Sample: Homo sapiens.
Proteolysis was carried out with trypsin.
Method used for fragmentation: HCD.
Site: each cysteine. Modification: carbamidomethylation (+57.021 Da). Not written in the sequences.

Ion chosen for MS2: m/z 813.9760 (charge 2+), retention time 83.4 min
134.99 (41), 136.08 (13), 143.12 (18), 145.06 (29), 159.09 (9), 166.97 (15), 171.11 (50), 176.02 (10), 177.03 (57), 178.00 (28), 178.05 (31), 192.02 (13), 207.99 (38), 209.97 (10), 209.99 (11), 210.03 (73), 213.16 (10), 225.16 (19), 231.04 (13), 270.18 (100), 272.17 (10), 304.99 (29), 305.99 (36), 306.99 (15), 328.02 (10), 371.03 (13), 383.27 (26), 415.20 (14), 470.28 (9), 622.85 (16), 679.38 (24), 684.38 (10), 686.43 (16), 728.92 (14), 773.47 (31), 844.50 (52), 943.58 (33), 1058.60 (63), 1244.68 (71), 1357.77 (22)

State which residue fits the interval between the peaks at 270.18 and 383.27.
Subtraction gives 113.09, which matches the residue mass of leucine or isoleucine (L/I) (113.08).

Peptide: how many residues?
15 residues.

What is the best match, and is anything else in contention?
AVVLWDVASGQVVRK (firm)

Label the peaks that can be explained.
a2 at 143.12, internal SG at 145.06, immonium W at 159.09, b2 at 171.11, internal VL at 213.16, b3 at 270.18, b4 at 383.27, internal LWD at 415.20, y11²⁺ at 622.85, y12²⁺ at 679.38, b6 at 684.38, y6 at 686.43, y13²⁺ at 728.92, y7 at 773.47, y8 at 844.50, y9 at 943.58, y10 at 1058.60, y11 at 1244.68, y12 at 1357.77

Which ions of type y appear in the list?
y6, y7, y8, y9, y10, y11, y12 and y13.

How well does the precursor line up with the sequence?
m/z (calc) = 813.9699; error = +7.4 ppm.